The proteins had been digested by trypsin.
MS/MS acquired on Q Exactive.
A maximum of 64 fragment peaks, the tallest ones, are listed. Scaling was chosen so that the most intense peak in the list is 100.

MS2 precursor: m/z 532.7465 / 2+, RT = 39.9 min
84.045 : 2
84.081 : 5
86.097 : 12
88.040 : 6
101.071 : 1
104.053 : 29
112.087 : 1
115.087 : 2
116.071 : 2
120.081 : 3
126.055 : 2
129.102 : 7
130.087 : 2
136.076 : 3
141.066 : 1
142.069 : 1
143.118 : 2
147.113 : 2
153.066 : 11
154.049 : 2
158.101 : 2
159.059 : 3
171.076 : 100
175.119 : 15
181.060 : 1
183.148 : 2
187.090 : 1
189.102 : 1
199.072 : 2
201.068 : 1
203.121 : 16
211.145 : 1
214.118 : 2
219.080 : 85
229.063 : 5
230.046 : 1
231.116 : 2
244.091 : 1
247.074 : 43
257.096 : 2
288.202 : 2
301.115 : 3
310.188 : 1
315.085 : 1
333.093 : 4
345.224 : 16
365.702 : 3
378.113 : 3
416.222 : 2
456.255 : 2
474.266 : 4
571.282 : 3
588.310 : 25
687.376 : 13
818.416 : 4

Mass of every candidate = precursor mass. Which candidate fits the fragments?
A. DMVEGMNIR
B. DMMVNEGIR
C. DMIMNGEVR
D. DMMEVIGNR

B
b and y ions matched in the spectrum: 4 for A, 9 for B, 3 for C and 5 for D.

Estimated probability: 99%
Peaks accounted for: Imm-E-H2O 84.045 | Imm-L/I 86.097 | a1 88.040 | Imm-M 104.053 | Imm-R-NH3 112.087 | y1 175.119 | internal-MV-CO 203.121 | internal-VN 214.118 | a2 219.080 | b2-H2O 229.063 | internal-MV 231.116 | internal-NE 244.091 | b2 247.074 | y2 288.202 | internal-NEG 301.115 | y3 345.224 | b3 378.113 | y4-H2O 456.255 | y4 474.266 | y5-NH3 571.282 | y5 588.310 | y6 687.376 | y7 818.416